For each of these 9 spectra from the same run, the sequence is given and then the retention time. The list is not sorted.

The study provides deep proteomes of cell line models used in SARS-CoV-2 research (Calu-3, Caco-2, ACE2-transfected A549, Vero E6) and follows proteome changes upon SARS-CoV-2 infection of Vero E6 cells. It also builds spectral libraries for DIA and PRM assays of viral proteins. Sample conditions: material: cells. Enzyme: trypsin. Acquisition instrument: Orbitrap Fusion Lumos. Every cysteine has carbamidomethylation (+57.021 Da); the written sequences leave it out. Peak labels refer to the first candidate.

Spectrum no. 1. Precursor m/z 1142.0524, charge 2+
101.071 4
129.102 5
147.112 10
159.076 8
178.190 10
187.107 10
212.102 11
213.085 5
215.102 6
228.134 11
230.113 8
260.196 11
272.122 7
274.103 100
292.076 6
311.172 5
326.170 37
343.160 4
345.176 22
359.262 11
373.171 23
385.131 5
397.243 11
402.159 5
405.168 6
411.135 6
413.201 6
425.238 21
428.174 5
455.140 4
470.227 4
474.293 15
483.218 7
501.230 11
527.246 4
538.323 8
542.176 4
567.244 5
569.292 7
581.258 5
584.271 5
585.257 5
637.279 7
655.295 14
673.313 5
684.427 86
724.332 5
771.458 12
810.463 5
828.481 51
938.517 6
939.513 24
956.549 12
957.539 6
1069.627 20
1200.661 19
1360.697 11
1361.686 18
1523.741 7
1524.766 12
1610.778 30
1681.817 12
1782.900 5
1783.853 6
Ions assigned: y1+ (147.11) | y2+ (260.20) | y3+ (359.26) | y4+ (474.29) | y6+ (684.43) | y7+ (771.46) | y8+ (828.48) | y9+ (956.55) | y10+ (1069.63) | y11+ (1200.66) | y12+ (1360.70) | y13+ (1523.74) | y14+ (1610.78) | y15+ (1681.82) | y16+ (1782.90) | b2+ (159.08) | b3+ (274.10) | b4+ (373.17) | b5+ (501.23) | b7+ (673.31) | y1-H2O+ (129.10) | y8-H2O+ (810.46) | y9-H2O+ (938.52) | y9-NH3+ (939.51) | b5-H2O+ (483.22) | b6-H2O+ (584.27) | b6-NH3+ (585.26) | b7-H2O+ (655.30) | a4+ (345.18) | int DV-CO (187.11) | int QT-H2O (212.10) | int DV (215.10) | int VQ (228.13) | int QT (230.11) | int GDV (272.12) | int CM (292.08) | int PLD (326.17) | int DVQ (343.16) | int SYC (411.14) | int SPLD (413.20) | int PLDV (425.24) | int YCM (455.14) | int PLDVL (538.32) | int SYCM (542.18) | imm Q (101.07)
Assignment: TGDVQTASYCMLQGSPLDVLK
Conf.: firm
tR = 15.0 min

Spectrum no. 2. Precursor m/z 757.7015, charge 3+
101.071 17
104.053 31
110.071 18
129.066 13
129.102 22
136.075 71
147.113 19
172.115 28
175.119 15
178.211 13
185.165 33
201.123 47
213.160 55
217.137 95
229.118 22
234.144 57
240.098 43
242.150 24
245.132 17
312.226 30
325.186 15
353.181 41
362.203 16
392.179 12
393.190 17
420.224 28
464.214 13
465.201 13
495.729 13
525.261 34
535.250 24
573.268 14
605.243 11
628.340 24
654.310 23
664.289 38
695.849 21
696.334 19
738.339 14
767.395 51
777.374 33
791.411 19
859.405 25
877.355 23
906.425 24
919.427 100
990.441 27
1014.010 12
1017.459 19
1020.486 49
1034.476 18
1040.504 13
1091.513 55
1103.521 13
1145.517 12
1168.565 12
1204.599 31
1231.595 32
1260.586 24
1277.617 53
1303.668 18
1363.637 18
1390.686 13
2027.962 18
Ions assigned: y1+ (147.11) | y2+ (234.14) | y3+ (362.20) | y4+ (525.26) | y5+ (654.31) | y6+ (767.40) | y8+ (1040.50) | y9+ (1168.57) | b2+ (245.13) | b7+ (877.36) | b8+ (990.44) | b8++ (495.73) | b9+ (1103.52) | b10+ (1231.60) | y1-H2O+ (129.10) | a2+ (217.14) | imm Q (101.07) | imm M (104.05) | imm H (110.07) | imm Y (136.08)
Assignment: MLDENHHLIQCILEYQSK
Conf.: firm
tR = 11.4 min

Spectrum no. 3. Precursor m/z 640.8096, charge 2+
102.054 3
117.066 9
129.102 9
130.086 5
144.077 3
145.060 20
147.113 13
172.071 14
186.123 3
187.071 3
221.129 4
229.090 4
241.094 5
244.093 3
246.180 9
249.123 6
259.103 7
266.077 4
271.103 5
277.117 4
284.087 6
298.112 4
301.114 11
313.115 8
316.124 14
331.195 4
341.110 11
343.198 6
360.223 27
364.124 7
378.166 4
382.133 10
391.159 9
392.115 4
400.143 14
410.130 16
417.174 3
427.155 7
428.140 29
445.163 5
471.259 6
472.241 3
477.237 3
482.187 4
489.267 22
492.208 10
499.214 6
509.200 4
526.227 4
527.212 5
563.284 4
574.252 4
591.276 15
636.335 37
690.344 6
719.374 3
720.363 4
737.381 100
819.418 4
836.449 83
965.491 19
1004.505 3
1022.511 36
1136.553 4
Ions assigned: y1+ (147.11) | y2+ (246.18) | y3+ (360.22) | y4+ (489.27) | y5+ (636.34) | y6+ (737.38) | y7+ (836.45) | y8+ (965.49) | y9+ (1022.51) | y10+ (1136.55) | b2+ (145.06) | b3+ (259.10) | b4+ (316.12) | b5+ (445.16) | y1-H2O+ (129.10) | y1-NH3+ (130.09) | y3-NH3+ (343.20) | y4-H2O+ (471.26) | y4-NH3+ (472.24) | y6-H2O+ (719.37) | y7-NH3+ (819.42) | y9-H2O+ (1004.51) | b3-H2O+ (241.09) | b4-H2O+ (298.11) | b5-H2O+ (427.16) | b5-NH3+ (428.14) | b6-H2O+ (526.23) | b6-NH3+ (527.21) | a2+ (117.07) | a5+ (417.17) | int GN-CO (144.08) | int GN (172.07) | int GE (187.07) | int TF-CO (221.13) | int EN (244.09) | int TF (249.12) | int FE (277.12) | int NGE (301.11) | int TFE (378.17) | int FEN (391.16) | int EVTF (477.24) | int TFEN (492.21) | imm E (102.05)
Assignment: SGNGEVTFENVK
Conf.: firm
tR = 6.8 min

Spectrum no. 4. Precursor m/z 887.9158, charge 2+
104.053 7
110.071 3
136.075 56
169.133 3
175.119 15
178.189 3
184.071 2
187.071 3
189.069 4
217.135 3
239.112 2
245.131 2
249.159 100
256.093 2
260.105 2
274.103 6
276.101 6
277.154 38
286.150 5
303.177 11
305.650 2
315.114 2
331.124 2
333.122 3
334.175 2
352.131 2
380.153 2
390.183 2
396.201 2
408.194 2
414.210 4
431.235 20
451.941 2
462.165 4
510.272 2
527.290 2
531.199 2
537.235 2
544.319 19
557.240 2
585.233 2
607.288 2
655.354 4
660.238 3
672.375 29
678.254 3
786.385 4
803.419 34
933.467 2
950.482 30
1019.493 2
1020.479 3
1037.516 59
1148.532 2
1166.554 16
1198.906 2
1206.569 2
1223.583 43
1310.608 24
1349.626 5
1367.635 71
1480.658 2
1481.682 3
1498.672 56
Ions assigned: y1+ (175.12) | y2+ (303.18) | y3+ (431.24) | y4+ (544.32) | y5+ (672.38) | y6+ (803.42) | y7+ (950.48) | y8+ (1037.52) | y9+ (1166.55) | y10+ (1223.58) | y11+ (1310.61) | y12+ (1367.64) | y13+ (1498.67) | b2+ (277.15) | b3+ (408.19) | y2-NH3+ (286.15) | y3-NH3+ (414.21) | y4-NH3+ (527.29) | y5-NH3+ (655.35) | y6-NH3+ (786.39) | y7-NH3+ (933.47) | y12-H2O+ (1349.63) | y13-H2O+ (1480.66) | b3-H2O+ (390.18) | a2+ (249.16) | int GE (187.07) | int MG (189.07) | int IM-CO (217.14) | int IM (245.13) | int SGE-H2O (256.09) | int MQ (260.11) | int SGE (274.10) | int MGS (276.10) | int GSGE (331.12) | int MGSG (333.12) | imm M (104.05) | imm Y (136.08)
Assignment: YIMGSGESFMQLQQR
Conf.: firm
tR = 11.7 min

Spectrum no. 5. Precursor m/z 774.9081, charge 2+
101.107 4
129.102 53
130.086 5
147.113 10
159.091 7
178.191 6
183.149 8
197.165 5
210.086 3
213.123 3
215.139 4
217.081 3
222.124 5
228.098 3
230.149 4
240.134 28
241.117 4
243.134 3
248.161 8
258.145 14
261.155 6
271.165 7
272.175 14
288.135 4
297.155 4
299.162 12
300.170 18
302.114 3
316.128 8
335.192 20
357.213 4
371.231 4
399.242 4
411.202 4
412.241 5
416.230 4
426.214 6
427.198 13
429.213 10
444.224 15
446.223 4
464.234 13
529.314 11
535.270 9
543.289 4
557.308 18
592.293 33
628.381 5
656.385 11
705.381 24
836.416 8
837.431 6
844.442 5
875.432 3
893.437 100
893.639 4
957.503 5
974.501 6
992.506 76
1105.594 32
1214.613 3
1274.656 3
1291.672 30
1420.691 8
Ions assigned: y1+ (147.11) | y2+ (248.16) | y3+ (335.19) | y4+ (464.23) | y5+ (535.27) | y6+ (592.29) | y7+ (705.38) | y8+ (836.42) | y9+ (893.44) | y10+ (992.51) | y11+ (1105.59) | y12+ (1291.67) | b2+ (258.15) | b3+ (444.22) | b4+ (557.31) | b7+ (844.44) | b10++ (543.29) | b11+ (1214.61) | y1-H2O+ (129.10) | y1-NH3+ (130.09) | y4-H2O+ (446.22) | y9-H2O+ (875.43) | y10-H2O+ (974.50) | y12-NH3+ (1274.66) | b2-H2O+ (240.13) | b2-NH3+ (241.12) | b3-H2O+ (426.21) | b3-NH3+ (427.20) | a1+ (101.11) | a2+ (230.15) | a3+ (416.23) | a4+ (529.31) | int ES (217.08) | int WL-CO (272.18) | int VGM (288.14) | int WL (300.17) | int EW (316.13) | int WLV (399.24) | int EWL-H2O (411.20) | int EWL (429.21) | imm W (159.09)
Assignment: KEWLVGMLGAESTK
Conf.: firm
tR = 10.9 min

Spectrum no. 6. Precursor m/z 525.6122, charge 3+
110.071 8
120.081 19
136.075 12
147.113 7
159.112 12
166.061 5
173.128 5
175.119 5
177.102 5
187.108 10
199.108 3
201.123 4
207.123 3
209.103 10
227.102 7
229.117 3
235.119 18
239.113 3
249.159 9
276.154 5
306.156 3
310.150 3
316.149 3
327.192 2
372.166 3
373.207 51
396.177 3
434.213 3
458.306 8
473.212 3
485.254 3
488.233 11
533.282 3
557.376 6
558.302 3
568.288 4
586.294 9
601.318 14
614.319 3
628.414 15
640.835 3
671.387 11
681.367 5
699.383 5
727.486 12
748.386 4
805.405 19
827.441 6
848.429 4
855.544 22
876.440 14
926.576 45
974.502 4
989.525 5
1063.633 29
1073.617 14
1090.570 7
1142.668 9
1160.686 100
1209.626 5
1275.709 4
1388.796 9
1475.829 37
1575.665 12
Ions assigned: y1+ (147.11) | y2+ (276.15) | y3+ (373.21) | y3++ (187.11) | y4+ (488.23) | y5+ (601.32) | y6+ (748.39) | y7+ (805.41) | y8+ (876.44) | y9+ (989.53) | y10+ (1090.57) | y11++ (614.32) | b4+ (485.25) | b5+ (586.29) | b6+ (699.38) | b8+ (827.44) | b9+ (974.50) | y11-H2O+ (1209.63) | y12-H2O++ (640.84) | b5-H2O+ (568.29) | b6-H2O+ (681.37) | a2+ (249.16) | a5+ (558.30) | a6+ (671.39) | int AHT (310.15) | int YAH (372.17) | int YAHT (473.21) | imm H (110.07) | imm F (120.08) | imm Y (136.08)
Assignment: LYAHTIAGFLDPEK
Conf.: firm
tR = 11.1 min

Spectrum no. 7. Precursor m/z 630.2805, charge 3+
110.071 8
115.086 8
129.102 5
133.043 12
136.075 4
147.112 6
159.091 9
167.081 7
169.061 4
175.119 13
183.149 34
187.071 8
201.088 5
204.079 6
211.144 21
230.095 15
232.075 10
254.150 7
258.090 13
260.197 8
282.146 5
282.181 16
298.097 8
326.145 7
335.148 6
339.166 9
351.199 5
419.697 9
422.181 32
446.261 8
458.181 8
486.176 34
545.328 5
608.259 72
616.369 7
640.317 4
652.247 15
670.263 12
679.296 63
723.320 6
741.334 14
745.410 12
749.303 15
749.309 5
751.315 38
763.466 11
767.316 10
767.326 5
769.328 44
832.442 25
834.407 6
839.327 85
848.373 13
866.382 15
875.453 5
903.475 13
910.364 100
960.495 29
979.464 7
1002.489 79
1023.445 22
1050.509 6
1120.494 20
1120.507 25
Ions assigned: y1+ (175.12) | y2+ (335.15) | y3+ (422.18) | y4+ (608.26) | y5+ (679.30) | y6+ (839.33) | y7+ (910.36) | y8+ (1023.45) | y9+ (1120.51) | b3+ (326.15) | b4+ (486.18) | b6+ (670.26) | b7+ (769.33) | b8+ (866.38) | b9+ (979.46) | b10+ (1050.51) | b6-H2O+ (652.25) | b7-H2O+ (751.32) | b8-H2O+ (848.37) | a4+ (458.18) | a7+ (741.33) | int PL-CO (183.15) | int AC-CO (204.08) | int PL (211.14) | int CP-CO (230.10) | int AC (232.08) | int CP (258.09) | int PLA (282.18) | int HC (298.10) | imm H (110.07) | imm C(cam) (133.04) | imm W (159.09)
Assignment: STHCPSVPLACAWSCR
Conf.: firm
Likely co-fragmented peptide: EGLGASEAVADIK, charge 2, m/z 630.33; its peaks: y1+ (147.11) | b2+ (187.07) | y2+ (260.20) | y4+ (446.26) | y5+ (545.33) | y6+ (616.37) | y7+ (745.41) | y8+ (832.44) | y9+ (903.48) | y10+ (960.50)
tR = 8.9 min

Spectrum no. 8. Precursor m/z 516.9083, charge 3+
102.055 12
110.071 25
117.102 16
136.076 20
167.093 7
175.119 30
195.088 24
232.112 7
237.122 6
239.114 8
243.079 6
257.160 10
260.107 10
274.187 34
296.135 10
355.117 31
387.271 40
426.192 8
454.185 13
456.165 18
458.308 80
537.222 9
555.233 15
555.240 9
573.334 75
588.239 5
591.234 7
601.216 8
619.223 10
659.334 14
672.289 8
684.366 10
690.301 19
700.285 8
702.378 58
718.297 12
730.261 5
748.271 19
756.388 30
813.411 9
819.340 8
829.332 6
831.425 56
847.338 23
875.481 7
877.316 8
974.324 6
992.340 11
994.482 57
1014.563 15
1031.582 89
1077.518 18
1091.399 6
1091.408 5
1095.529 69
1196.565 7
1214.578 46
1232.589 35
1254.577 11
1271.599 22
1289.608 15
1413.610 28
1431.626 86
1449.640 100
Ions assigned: y1+ (175.12) | y2+ (274.19) | y3+ (387.27) | y4+ (458.31) | y5+ (573.33) | y6+ (702.38) | y7+ (831.43) | y8+ (994.48) | y9+ (1095.53) | y10+ (1232.59) | y11+ (1289.61) | y12+ (1449.64) | b2+ (260.11) | b4+ (454.19) | b5+ (555.23) | b6+ (718.30) | b7+ (847.34) | b9+ (1091.41) | y2-NH3+ (257.16) | y6-H2O+ (684.37) | y7-H2O+ (813.41) | y9-H2O+ (1077.52) | y10-H2O+ (1214.58) | y11-H2O+ (1271.60) | y12-H2O+ (1431.63) | b5-H2O+ (537.22) | b6-H2O+ (700.29) | b7-H2O+ (829.33) | a2+ (232.11) | a4+ (426.19) | a6+ (690.30) | a7+ (819.34) | int GH-CO (167.09) | int GH (195.09) | int HT (239.11) | int GHT (296.14) | int CGH (355.12) | int CGHT (456.17) | imm E (102.06) | imm H (110.07) | imm Y (136.08)
Assignment: VCGHTYEEDAIVR
Conf.: firm
tR = 5.7 min

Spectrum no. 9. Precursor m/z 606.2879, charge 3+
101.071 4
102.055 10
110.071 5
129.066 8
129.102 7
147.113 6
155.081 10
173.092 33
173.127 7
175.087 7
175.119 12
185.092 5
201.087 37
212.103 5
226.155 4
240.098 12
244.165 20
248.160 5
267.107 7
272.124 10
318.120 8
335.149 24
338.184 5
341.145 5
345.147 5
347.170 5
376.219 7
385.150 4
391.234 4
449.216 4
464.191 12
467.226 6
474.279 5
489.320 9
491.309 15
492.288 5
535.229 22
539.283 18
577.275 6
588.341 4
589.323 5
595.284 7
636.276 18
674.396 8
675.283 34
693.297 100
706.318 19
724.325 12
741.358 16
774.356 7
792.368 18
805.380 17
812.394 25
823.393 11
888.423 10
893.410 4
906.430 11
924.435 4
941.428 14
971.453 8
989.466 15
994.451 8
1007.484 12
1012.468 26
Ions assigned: y1+ (175.12) | y2+ (335.15) | y3+ (464.19) | y4+ (535.23) | y5+ (636.28) | y6+ (693.30) | y7+ (792.37) | y8+ (893.41) | b5+ (595.28) | b6+ (724.33) | b7+ (823.39) | b8+ (924.44) | y2-NH3+ (318.12) | y6-H2O+ (675.28) | y7-H2O+ (774.36) | b2-H2O+ (240.10) | b3-H2O+ (341.15) | b5-H2O+ (577.28) | b6-H2O+ (706.32) | b7-H2O+ (805.38) | b8-H2O+ (906.43) | b9-H2O+ (1007.48) | a1+ (102.06) | int TA-H2O (155.08) | int TA (173.09) | int AE (201.09) | int HE (267.11) | int TVH (338.18) | int TVHE (467.23) | imm Q (101.07) | imm H (110.07)
Assignment: EQTVHEVTTVGTAECR
Conf.: firm
tR = 5.4 min